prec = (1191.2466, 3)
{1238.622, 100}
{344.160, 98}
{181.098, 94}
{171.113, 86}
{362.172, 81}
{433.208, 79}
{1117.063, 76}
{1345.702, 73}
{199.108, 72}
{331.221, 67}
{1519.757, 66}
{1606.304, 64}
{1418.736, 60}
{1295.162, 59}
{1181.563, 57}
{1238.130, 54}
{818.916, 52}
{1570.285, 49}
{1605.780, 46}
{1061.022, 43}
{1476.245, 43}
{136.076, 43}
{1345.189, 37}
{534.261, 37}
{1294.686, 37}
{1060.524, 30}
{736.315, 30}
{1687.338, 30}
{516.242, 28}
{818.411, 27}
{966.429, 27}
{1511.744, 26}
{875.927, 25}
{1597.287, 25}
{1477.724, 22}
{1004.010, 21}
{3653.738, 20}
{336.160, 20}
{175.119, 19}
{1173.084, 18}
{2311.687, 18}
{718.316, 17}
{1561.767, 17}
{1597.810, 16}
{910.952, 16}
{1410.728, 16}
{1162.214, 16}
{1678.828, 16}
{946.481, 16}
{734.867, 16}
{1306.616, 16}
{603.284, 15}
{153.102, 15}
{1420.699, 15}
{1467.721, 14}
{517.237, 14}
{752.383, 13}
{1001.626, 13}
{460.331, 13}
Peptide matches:
1. [Delta:H(2)C(2)]-ATYATSDFTLLELNNAANPAFNLFWAGWDRR, probability 0.90
Modifications: an acetaldehyde adduct on the N-terminus
Theoretical neutral mass: 3570.7321 Da
Mass error: -3.9 ppm
Share of listed intensity explained: 80%
Backbone bonds with an ion: 18 of 30
Protein match: Protease 1 (P15636)
Protein positions: 312-342
Protein's organism: Achromobacter lyticus
Observed mass: 3570.718 Da
Labelled peaks: 1238.622 y21^2 isotope, 344.160 b3-18, 181.098 b2-18, 171.113 a2, 362.172 b3, 433.208 b4, 1117.063 y19^2, 1345.702 y23^2 isotope, 199.108 b2, 331.221 y2, 1519.757 y26^2, 1418.736 y24^2, 1181.563 y20^2, 1238.130 y21^2, 818.916 y13^2 isotope, 1570.285 y27^2, 1605.780 y28^2, 1061.022 y18^2 isotope, 1476.245 y25^2, 136.076 immonium Y, 1345.189 y23^2, 534.261 b5, 1294.686 y22^2, 1060.524 y18^2, 736.315 b7, 1687.338 y29^2, 516.242 b5-18, 818.411 y13^2, 966.429 b9-18, 1597.287 y28-17^2, 175.119 y1, 1173.084 y20-17^2, 718.316 b7-18, 1561.767 y27-17^2, 910.952 y15^2, 1678.828 y29-17^2, 946.481 y7, 603.284 b6-18, 1467.721 y11

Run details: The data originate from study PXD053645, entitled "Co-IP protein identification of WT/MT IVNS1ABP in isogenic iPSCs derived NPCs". Origin (species): Homo sapiens. IVNS1ABP co-immunoprecipitation from NPC lysates; EasyPep reduction, alkylation, digestion and cleanup; EASY-nLC 1200 C18 nano-LC, 30 min gradient, Orbitrap Exploris 480 positive mode HCD MS/MS; Proteome Discoverer 2.5. The protease used was trypsin. Which fragmentation method? HCD.